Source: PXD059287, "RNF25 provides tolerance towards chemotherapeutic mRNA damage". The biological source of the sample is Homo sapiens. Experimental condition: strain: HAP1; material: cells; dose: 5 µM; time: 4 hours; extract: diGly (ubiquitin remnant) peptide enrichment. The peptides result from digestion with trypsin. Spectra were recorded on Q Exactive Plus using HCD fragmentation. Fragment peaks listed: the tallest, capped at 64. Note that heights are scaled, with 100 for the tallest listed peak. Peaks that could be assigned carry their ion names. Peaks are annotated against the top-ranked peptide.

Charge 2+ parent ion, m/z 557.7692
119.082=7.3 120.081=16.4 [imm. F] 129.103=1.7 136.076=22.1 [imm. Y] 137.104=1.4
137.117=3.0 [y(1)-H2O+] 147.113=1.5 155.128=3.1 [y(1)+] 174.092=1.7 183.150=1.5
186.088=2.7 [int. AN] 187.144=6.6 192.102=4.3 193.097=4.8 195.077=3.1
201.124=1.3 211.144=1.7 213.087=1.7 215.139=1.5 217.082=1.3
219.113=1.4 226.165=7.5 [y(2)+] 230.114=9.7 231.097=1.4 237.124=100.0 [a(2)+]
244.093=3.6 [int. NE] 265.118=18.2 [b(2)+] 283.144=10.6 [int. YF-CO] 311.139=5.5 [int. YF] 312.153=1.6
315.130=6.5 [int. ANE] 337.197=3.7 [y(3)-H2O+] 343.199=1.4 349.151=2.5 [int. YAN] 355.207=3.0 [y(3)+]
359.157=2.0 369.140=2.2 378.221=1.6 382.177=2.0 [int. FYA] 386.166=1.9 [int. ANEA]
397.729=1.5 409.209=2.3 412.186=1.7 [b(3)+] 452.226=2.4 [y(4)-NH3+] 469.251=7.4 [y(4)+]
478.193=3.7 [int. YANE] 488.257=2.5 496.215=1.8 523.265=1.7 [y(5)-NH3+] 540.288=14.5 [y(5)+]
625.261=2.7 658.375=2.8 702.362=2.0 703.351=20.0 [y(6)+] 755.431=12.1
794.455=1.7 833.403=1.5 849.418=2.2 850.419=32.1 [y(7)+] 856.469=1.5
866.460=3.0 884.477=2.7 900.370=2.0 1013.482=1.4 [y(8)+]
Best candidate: TYFYANEAK(+8.01), 0.99
Elemental formula: C46[13C]6H71N9[15N]2O16
Calculated mass: 1113.5222 Da
Cleavages seen: 8 of 8
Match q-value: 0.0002
From protein: Proline dehydrogenase 1, mitochondrial (PRODH, O43272)
Species: Homo sapiens
Precursor neutral mass: 1113.524 Da
Stretches of unproven order: none